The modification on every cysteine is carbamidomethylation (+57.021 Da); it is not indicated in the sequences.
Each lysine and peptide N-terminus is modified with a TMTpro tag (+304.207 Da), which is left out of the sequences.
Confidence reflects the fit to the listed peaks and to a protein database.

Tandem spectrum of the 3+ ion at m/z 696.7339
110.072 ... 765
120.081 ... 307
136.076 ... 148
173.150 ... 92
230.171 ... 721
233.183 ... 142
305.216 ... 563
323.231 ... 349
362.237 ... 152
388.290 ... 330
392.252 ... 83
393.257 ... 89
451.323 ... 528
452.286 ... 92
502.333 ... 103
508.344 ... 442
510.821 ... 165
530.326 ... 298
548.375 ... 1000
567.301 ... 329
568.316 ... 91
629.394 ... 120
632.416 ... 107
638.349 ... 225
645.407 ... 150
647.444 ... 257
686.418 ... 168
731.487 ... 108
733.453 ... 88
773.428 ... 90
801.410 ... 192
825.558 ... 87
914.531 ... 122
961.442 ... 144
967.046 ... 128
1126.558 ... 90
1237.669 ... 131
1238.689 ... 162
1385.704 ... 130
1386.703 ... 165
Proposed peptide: FDAYCFKPK (confidence 99%)
Mods: only the fixed ones
Mass error: +4.9 ppm
Backbone bonds with an ion: 7 of 8
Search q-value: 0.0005
Observed mass: 2087.180 Da
Residues whose order the peaks leave open: F6-K7
Peak assignments: 120.081 -> imm F, 136.076 -> imm Y, 305.216 -> tag ion, 451.323 -> y1, 452.286 -> b1, 548.375 -> y2, 567.301 -> b2, 638.349 -> b3, 801.410 -> b4, 961.442 -> b5

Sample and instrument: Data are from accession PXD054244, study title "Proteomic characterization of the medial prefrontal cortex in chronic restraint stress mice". Species of origin: Mus musculus. The sample: material: medial prefrontal cortex. Proteins were digested with trypsin. Tandem mass spectra were obtained on Orbitrap Fusion Lumos.